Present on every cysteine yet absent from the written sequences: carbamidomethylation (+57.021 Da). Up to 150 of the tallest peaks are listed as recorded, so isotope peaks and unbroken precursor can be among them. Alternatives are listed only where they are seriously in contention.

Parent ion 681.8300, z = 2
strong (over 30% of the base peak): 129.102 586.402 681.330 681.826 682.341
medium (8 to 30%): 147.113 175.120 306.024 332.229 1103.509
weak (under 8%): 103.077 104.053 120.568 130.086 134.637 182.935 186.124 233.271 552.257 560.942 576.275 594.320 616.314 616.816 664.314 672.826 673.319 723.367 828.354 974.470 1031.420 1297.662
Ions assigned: [(104.053, "immonium M"), (129.102, "y1-H2O"), (130.086, "y1-NH3"), (147.113, "y1"), (332.229, "y3"), (552.257, "y9 2+"), (594.320, "y5"), (616.314, "y10 2+"), (616.816, "y10 2+ M+1"), (672.826, "prec-H2O 2+"), (673.319, "prec-NH3 2+"), (681.826, "prec 2+"), (723.367, "y6"), (974.470, "y8"), (1031.420, "b8"), (1103.509, "y9")]
Best match: MKENHEFDGKK (confidence 99%)
PTMs: none
Elemental formula: C58H91N17O19S
Theoretical neutral mass: 1361.6398 Da
Mass error: +4.2 ppm
Matched intensity: 55%
Bonds covered: 7 of 10
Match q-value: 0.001
Protein match: Long-chain fatty acid transport protein 2 (SLC27A2, O14975)
Measured neutral mass: 1361.645 Da

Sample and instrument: Material from Homo sapiens was analysed. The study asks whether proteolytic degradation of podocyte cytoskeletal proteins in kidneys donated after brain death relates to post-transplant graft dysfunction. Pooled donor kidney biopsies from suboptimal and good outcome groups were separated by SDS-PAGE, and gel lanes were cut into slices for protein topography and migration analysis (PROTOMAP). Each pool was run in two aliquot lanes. Recorded for this sample: run type: fraction series; material: kidney cortex biopsy, pooled; fraction: gel slice 11. Digest: trypsin. Which instrument? Q Exactive HF.